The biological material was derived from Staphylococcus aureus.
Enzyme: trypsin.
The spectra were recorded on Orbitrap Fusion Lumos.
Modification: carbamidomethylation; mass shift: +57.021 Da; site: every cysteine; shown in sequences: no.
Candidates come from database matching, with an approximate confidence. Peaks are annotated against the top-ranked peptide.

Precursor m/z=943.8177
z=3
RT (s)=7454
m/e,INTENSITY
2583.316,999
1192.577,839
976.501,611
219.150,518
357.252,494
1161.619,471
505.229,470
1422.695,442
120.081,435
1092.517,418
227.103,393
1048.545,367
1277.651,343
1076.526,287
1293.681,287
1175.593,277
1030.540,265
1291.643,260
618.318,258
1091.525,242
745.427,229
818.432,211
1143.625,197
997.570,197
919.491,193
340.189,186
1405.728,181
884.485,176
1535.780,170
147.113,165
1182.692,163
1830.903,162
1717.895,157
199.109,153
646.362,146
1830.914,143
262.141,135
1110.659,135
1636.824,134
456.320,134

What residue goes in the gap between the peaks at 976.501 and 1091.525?
Measured gap 115.024 versus residue mass 115.027: a match to aspartate (D).

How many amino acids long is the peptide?
27 residues long.

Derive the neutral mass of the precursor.
From (m/z − 1.00728) × 3 we get 2828.431 Da.

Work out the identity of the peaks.
m/z 147.113: y1 +K
m/z 262.141: y2 +D
m/z 505.229: y5 +GAD
m/z 618.318: y6 +L
m/z 818.432: y8 +SL
m/z 919.491: y9 +T
m/z 976.501: y10 +G
m/z 1091.525: y11 +D
m/z 1192.577: y12 +T
m/z 1291.643: y13 +V
m/z 1422.695: y14 +M
m/z 1535.780: y15 +L
m/z 1636.824: y16 +T
m/z 1830.903: y18 +GH
m/z 2583.316: y25
m/z 1277.651: b12-NH3
m/z 219.150: a2
m/z 199.109: int PE-CO
m/z 227.103: int PE
m/z 340.189: int PEL
m/z 120.081: imm F

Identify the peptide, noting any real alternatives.
VFPELNSLVGHTLMVTDGTSLLGADDK
How sure: 0.99
Apparently also in the isolation window: KFEQIVTDDVTQLQALIQQGDVPLK, 3+, precursor 942.85. Ions: y3 357.252, y4 456.320, b5 646.362, b6 745.427, y8 884.485, y9 997.570, y10 1110.659